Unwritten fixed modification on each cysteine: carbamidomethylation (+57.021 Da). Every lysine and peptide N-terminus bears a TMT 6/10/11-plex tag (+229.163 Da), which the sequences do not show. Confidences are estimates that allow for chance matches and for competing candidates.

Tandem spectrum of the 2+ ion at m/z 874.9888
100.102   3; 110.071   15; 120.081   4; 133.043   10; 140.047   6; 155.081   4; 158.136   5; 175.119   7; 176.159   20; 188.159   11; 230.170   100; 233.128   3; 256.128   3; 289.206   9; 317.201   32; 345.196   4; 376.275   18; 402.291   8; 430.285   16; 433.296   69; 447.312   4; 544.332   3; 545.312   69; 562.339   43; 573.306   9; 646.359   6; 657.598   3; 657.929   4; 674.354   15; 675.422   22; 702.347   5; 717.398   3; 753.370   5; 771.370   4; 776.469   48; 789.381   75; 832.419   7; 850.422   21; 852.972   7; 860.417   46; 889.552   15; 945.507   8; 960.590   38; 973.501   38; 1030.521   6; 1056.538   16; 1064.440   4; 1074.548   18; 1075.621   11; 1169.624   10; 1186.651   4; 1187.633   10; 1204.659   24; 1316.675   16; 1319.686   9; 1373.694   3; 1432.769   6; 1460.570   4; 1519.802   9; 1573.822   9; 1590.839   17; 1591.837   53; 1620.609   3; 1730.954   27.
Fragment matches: 230.170 -> whole tag, 789.381 -> b5, 433.296 -> y2, 545.312 -> b3, 776.469 -> y5, 860.417 -> b6, 562.339 -> y3, 960.590 -> y7, 973.501 -> b7, 317.201 -> b1, 1204.659 -> y9, 675.422 -> y4, 1074.548 -> b8, 376.275 -> y1, 1056.538 -> b8-H2O, 1316.675 -> b10, 430.285 -> b2, 674.354 -> b4, 889.552 -> y6, 1075.621 -> y8, 1169.624 -> b9-H2O, 1187.633 -> b9, 1319.686 -> y10, 289.206 -> a1, 945.507 -> a7, 402.291 -> a2, 832.419 -> a6, 1432.769 -> y11, 646.359 -> a4, 1186.651 -> y9-H2O, 771.370 -> b5-H2O, 544.332 -> y3-H2O, 1373.694 -> b11
Ranked matches:
1. SLDEDAITIEGK | very high
PTMs: only the fixed ones | Monoisotopic mass: 1747.9609 Da | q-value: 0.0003 | Stretches of unproven order: none

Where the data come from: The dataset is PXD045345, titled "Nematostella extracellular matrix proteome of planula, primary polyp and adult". This sample is of Nematostella vectensis origin. Digested with trypsin. Which instrument? Q Exactive.